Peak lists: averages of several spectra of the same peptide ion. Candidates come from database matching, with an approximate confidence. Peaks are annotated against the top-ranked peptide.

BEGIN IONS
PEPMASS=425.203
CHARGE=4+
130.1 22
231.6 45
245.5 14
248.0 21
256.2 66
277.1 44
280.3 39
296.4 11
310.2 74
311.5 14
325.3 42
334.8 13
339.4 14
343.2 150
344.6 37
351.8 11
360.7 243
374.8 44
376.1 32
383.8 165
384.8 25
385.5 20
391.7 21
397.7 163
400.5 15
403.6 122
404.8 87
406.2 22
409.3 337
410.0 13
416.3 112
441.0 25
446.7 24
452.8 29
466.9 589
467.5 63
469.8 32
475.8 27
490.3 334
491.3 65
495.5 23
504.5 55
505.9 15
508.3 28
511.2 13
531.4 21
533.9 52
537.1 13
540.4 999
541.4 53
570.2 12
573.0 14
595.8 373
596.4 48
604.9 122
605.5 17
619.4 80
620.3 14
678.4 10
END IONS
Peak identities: 409.3 -> y6++, 466.9 -> y7++, 540.4 -> y8++, 360.7 -> y8+++, 604.9 -> y9++, 403.6 -> y9+++, 343.2 -> b3, 490.3 -> b4, 619.4 -> b5, 383.8 -> b6++, 595.8 -> y9-H2O++, 397.7 -> y9-H2O+++, 325.3 -> b3-H2O, 491.3 -> b4 M+1, 620.3 -> b5 M+1
Best match: RVSFEM[+15.9949]DEEERVR (high)
Elemental formula: C69H112N22O26S
Calculated monoisotopic mass: 1696.7839 Da
Matched intensity: 73%
Bonds covered: 5 of 12
Species: Rattus norvegicus
Residues the ladder does not order: R1-S3, E8-R13

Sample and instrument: In terms of species, the sample is from Rattus norvegicus. Fragmentation method: CID. Fragments were measured at unit resolution, so match them within 0.5 m/z.